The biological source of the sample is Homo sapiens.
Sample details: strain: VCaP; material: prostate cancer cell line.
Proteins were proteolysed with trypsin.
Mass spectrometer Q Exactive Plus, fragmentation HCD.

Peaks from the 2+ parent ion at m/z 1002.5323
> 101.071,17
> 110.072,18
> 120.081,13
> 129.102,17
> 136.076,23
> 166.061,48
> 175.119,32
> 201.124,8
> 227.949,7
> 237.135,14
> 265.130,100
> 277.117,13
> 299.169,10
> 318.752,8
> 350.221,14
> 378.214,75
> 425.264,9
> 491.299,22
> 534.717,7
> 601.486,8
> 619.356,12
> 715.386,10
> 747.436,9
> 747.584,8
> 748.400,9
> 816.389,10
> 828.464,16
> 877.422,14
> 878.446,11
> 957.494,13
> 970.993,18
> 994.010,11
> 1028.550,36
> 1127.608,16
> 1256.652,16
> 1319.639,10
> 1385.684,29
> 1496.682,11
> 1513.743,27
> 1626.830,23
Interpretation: (fo)-HVLLQEEVAELQGQVQR
Confidence in the match: 90%
Monoisotopic mass: 2003.0436 Da
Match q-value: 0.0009
Protein match: Protein GOLM2 (GOLM2, Q6P4E1)
Location: 39-55
Precursor neutral mass: 2003.050 Da
Residues the ladder does not order: Q12-Q16
Ion assignments:
| m/z | ion |
|---|---|
| 101.071 | imm. Q |
| 110.072 | imm. H |
| 166.061 | b1 |
| 175.119 | y1 |
| 237.135 | a2 |
| 265.130 | b2 |
| 299.169 | internal-LQG |
| 350.221 | a3 |
| 378.214 | b3 |
| 491.299 | b4 |
| 619.356 | b5 |
| 715.386 | y6 |
| 748.400 | b6 |
| 828.464 | y7 |
| 957.494 | y8 |
| 994.010 | precursor-NH3++ |
| 1028.550 | y9 |
| 1127.608 | y10 |
| 1256.652 | y11 |
| 1385.684 | y12 |
| 1513.743 | y13 |
| 1626.830 | y14 |